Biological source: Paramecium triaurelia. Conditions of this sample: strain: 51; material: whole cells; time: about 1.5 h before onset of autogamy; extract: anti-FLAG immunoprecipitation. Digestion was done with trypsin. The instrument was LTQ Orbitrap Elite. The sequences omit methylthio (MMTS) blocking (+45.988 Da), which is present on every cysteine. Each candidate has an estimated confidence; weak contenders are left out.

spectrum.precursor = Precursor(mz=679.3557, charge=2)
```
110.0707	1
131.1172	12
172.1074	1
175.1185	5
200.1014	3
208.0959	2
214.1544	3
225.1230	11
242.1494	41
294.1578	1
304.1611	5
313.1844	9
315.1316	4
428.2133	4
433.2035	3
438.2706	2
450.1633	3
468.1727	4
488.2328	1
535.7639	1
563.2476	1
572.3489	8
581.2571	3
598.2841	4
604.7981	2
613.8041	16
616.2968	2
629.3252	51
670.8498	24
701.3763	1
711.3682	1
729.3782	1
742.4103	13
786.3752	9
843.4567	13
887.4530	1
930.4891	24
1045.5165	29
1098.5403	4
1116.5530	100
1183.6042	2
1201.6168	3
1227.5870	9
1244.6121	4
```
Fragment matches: y(1) 175.1185 | y(2) 304.1611 | y(3) 433.2035 | y(5) 629.3252 | y(6) 742.4103 | y(7) 843.4567 | y(8) 930.4891 | y(9) 1045.5165 | y(10) 1116.5530 | y(11) 1244.6121 | b(2) 242.1494 | b(3) 313.1844 | b(4) 428.2133 | b(6) 616.2968 | b(7) 729.3782 | y(10)-H2O 1098.5403 | y(11)-NH3 1227.5870 | y(11)-H2O^2+ 613.8041 | b(2)-NH3 225.1230 | b(6)-H2O 598.2841 | b(7)-H2O 711.3682 | a(2) 214.1544 | int(QA-CO) 172.1074 | int(QA) 200.1014 | int(QAD) 315.1316
Sequence: IQADSTLPVEER (90%)
Formula: C57H96N16O22
Calculated mass: 1356.6885 Da
Error: +6.1 ppm
Cleavages seen: 10 of 11
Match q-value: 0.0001
Neutral mass: 1356.697 Da
Order not shown by the fragments: P8-V9